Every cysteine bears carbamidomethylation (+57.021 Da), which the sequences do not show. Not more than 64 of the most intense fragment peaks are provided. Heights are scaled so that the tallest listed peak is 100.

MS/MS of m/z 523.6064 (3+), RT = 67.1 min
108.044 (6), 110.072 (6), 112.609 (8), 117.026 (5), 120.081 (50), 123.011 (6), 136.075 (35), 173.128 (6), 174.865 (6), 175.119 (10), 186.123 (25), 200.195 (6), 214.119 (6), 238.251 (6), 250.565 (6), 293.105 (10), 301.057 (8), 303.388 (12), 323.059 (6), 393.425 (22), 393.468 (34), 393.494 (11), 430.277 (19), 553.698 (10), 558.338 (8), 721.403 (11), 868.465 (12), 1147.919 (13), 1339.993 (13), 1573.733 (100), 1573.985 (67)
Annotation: 175.119 y1 +R, 430.277 y4 +ALA, 558.338 y5 +Q, 721.403 y6 +Y, 868.465 y7 +F, 214.119 b2 +NV, 186.123 a2, 120.081 immonium F, 136.075 immonium Y
Peptide call: NVATSLDFYQALAR
Match probability: 90%
PTMs: none | Theoretical neutral mass: 1567.7995 Da | Bond coverage: 6 of 13 | Species: Schistosoma mansoni | Precursor neutral mass: 1567.797 Da

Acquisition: Sample organism: Schistosoma mansoni. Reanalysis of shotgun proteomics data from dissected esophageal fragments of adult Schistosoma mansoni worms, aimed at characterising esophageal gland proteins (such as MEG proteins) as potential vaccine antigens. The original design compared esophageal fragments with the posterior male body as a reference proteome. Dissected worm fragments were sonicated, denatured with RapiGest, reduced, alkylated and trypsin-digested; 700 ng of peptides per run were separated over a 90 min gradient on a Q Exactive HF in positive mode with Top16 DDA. Sample details: material: esophageal fragment of adult worm; time: adult, 45 days after mouse infection. Digestion was done with trypsin. Mass spectrometer: Q Exactive HF.